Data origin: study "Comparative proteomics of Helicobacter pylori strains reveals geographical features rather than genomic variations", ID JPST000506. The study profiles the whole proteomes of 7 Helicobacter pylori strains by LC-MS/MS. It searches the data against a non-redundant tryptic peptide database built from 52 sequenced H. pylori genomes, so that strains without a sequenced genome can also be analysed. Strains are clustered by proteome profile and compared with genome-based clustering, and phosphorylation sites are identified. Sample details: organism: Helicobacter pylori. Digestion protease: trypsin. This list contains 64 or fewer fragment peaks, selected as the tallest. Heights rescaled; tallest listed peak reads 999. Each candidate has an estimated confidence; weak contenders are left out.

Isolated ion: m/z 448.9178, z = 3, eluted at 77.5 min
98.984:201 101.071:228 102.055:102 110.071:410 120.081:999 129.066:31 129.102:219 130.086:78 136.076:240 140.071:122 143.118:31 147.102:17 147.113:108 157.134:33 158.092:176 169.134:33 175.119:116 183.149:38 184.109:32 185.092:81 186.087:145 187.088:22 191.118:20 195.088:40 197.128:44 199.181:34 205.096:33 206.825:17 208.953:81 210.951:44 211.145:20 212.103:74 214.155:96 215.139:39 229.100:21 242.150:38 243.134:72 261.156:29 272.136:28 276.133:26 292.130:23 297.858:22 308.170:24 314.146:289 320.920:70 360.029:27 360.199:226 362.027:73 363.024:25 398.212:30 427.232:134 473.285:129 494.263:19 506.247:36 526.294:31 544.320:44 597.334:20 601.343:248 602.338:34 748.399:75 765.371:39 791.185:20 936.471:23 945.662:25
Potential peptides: {"(+57.02)-GAQIVAFGALANR": "75%"}
Neutral mass: 1343.732 Da
Marked peaks:
101.071	imm. Q
120.081	imm. F
129.066	internal GA
158.092	a2
175.119	y1
186.087	b2
187.088	b2 isotope
205.096	internal FG
214.155	internal QI-CO
242.150	internal QI
272.136	y2-NH3
276.133	internal AFG
314.146	b3
360.199	y3
427.232	b4
473.285	y4
526.294	b5
544.320	y5
597.334	b6
601.343	y6